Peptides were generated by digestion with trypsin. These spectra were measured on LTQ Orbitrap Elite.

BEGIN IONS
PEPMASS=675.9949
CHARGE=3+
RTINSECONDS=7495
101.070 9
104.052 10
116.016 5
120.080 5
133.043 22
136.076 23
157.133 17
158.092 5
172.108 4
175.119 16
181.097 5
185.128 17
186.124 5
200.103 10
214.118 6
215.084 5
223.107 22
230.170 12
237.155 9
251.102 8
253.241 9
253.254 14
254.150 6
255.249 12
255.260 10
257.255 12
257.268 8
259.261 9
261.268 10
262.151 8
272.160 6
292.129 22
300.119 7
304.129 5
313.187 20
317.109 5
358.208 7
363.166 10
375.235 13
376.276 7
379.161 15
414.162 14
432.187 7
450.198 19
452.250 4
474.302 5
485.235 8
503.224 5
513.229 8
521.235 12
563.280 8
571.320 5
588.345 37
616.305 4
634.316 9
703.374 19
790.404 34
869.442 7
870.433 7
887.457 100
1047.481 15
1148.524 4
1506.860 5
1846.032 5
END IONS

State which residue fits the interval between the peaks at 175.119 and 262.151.
The interval measures 87.032 and matches serine (S), residue mass 87.032.

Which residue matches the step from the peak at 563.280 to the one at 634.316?
It works out to 71.036, which fits alanine (A) (residue mass 71.037).

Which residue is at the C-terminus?
Arginine [R].

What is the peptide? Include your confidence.
IASYQALMTC(+57.02)PSDNVLSR, secure

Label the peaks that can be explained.
Imm-Q = 101.07; Imm-M = 104.05; Imm-C(cam) = 133.04; Imm-Y = 136.08; a2 = 157.13; y1-NH3 = 158.09; internal-QA-CO = 172.11; y1 = 175.12; b2 = 185.13; internal-NV-CO = 186.12; internal-QA = 200.10; internal-NV = 214.12; internal-SY-CO = 223.11; internal-SY = 251.10; b3-H2O = 254.15; y2 = 262.15; b3 = 272.16; internal-YQ = 292.13; internal-PSD = 300.12; internal-QAL = 313.19; internal-SDN = 317.11; y3-NH3 = 358.21; internal-YQA = 363.17; y3 = 375.24; internal-SYQ = 379.16; internal-PSDN = 414.16; internal-ASYQ = 450.20; y4 = 474.30; internal-PSDNV = 513.23; b5 = 563.28; y5-NH3 = 571.32; y5 = 588.35; b6-H2O = 616.31; b6 = 634.32; y6 = 703.37; y7 = 790.40; y8-H2O = 869.44; y8-NH3 = 870.43; y8 = 887.46; y9 = 1047.48; y10 = 1148.52

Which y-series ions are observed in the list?
y1, y2, y3, y4, y5, y6, y7, y8, y9 and y10.

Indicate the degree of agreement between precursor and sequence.
-1.5 ppm, based on a calculated m/z of 675.9959.

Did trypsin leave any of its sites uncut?
No missed cleavages.

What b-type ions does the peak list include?
b2, b3, b5 and b6.